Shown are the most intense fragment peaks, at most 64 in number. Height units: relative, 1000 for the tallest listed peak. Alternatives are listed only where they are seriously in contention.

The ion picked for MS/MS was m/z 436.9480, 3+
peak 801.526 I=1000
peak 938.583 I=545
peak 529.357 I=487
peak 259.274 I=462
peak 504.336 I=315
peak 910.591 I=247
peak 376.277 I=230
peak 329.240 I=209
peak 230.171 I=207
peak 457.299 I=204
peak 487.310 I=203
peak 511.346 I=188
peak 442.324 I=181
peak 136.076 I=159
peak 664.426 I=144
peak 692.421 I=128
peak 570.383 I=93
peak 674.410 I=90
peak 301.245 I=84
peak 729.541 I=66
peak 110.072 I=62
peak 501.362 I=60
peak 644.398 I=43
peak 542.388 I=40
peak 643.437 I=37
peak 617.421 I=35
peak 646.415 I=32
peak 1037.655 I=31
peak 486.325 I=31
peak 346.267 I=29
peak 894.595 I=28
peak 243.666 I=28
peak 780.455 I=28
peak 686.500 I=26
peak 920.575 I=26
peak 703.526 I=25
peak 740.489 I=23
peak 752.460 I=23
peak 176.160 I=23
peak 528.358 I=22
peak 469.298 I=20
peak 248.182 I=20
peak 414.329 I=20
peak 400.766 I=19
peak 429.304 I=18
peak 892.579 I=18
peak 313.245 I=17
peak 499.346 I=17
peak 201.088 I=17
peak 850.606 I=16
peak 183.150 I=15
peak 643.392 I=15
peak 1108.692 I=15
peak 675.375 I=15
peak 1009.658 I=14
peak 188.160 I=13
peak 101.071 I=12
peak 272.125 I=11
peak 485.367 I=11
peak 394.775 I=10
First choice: (tmt)-VLSYIQK(tmt)
Confidence in the match: secure
Runners-up: none
Modifications: a TMT 6/10/11-plex tag on the N-terminus and a TMT 6/10/11-plex tag on K7 | Elemental formula: C56[13C]8H107N11[15N]2O15 | Calculated mass: 1307.8219 Da | Explained intensity: 45% | Backbone bonds with an ion: 6 of 6 | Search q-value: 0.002 | Organism: Bacillus subtilis | Neutral mass: 1307.822 Da
Ion assignments:
529.357  b3
504.336  y2
376.277  y1
329.240  b1
230.171  intact tag
487.310  y2-NH3
511.346  b3-H2O
442.324  b2
136.076  Y immonium
664.426  a4
692.421  b4
674.410  b4-H2O
301.245  a1
501.362  a3
617.421  y3
486.325  y2-H2O
414.329  a2
101.071  Q immonium

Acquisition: This one is from Bacillus subtilis PY79. The study asks how metabolic differentiation during sporulation, which depends on the mdfA (yjbA) gene, affects the proteome of mature Bacillus subtilis spores. Wild-type and mdfA deletion spores were labelled with two TMT10plex tags (129C and 130N), combined, and split into eight high-pH reversed-phase fractions. Sample conditions: strain: PY79; material: mature spores; extract: high pH reversed-phase peptide fraction; fraction: 7. The peptides result from digestion with trypsin. Spectrometer: Orbitrap Fusion.